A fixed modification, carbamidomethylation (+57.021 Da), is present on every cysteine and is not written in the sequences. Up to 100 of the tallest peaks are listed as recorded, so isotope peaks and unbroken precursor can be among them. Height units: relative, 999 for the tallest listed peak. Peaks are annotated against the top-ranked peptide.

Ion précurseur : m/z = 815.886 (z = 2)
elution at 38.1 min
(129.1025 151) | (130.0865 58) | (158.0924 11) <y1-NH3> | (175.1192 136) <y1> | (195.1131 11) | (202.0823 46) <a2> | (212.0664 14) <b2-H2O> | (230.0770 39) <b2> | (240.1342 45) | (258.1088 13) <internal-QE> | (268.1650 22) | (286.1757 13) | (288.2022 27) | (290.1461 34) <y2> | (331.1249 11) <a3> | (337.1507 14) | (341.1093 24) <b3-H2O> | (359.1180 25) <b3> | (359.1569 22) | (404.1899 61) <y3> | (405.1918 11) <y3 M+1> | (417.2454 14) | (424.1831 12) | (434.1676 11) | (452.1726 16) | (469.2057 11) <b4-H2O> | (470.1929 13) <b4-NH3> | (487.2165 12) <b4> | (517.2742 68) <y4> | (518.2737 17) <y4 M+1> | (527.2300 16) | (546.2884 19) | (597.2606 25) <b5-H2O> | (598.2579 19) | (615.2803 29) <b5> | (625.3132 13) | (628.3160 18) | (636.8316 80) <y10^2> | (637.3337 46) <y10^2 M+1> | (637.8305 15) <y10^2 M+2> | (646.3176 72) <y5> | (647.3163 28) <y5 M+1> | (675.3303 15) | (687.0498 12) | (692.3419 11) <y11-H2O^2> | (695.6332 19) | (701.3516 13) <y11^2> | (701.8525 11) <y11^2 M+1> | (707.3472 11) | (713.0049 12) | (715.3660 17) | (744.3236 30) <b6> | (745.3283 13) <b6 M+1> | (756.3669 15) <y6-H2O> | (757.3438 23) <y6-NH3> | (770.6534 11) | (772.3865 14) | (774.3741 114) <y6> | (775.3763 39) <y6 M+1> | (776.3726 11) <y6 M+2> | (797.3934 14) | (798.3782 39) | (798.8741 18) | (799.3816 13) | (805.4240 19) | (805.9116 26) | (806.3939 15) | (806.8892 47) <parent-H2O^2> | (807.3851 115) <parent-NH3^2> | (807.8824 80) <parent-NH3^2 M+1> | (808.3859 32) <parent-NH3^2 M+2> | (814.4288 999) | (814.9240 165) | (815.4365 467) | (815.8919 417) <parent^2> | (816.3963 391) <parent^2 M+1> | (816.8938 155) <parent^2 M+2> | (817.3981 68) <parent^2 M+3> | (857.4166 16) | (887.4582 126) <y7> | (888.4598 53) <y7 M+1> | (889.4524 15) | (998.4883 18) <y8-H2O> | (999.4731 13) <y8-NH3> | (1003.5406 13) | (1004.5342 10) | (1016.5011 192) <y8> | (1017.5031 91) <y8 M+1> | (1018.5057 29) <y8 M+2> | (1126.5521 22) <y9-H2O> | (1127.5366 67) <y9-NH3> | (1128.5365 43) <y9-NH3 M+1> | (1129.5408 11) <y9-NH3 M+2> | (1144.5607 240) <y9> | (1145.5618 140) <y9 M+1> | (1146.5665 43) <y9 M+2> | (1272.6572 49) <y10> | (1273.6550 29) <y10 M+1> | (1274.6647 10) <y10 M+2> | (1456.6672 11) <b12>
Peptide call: [+27.9949]-SNEKQELQELNDR
ID confidence: 70%
Competing matches: S[+27.9949]NEKQELQELNDR [15%]
Precursor neutral mass: 1629.757 Da

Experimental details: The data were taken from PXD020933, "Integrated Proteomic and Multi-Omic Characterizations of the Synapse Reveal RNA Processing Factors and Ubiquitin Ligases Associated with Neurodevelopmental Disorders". Species in the dataset: Homo sapiens and Mus musculus. Recorded for this sample: strain: hiPSC-derived induced neurons; material: induced neurons; time: 3 weeks; extract: postsynaptic density fraction. Peptides were generated by digestion with trypsin. Acquisition: HCD on Q Exactive.